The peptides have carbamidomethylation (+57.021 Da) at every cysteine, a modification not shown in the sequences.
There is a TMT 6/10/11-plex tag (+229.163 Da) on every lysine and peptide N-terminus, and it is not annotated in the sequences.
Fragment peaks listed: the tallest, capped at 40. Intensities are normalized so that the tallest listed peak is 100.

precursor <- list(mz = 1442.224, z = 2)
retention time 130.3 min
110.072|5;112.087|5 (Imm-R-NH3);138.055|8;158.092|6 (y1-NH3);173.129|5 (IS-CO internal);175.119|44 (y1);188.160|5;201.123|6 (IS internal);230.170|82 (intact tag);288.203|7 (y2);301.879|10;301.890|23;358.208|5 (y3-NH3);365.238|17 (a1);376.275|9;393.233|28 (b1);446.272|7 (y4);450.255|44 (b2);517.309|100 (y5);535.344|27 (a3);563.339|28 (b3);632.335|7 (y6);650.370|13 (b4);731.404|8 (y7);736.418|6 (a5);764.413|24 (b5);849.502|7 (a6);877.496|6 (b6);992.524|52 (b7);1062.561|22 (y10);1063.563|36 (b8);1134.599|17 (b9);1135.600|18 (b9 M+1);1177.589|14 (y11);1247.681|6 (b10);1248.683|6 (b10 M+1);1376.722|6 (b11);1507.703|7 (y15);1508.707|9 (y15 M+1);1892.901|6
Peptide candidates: {"YGISNLDAAIEGASDDMTVVDAASLR": 0.99}
Monoisotopic mass: 2882.4171 Da
Protein: Mitochondrial fission factor (Mff, Q6PCP5)
Location: 221-246
Protein's organism: Mus musculus
Neutral mass: 2882.433 Da
Order not shown by the fragments: G12-D15, M17-V19, A23-S24

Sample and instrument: Biological source: Mus musculus. Experimental condition: material: heart; mixed conditions: sexes and strains or genotypes in one TMT set; fraction: 3. Peptides were produced with trypsin as the protease. Instrument: Q Exactive HF, HCD.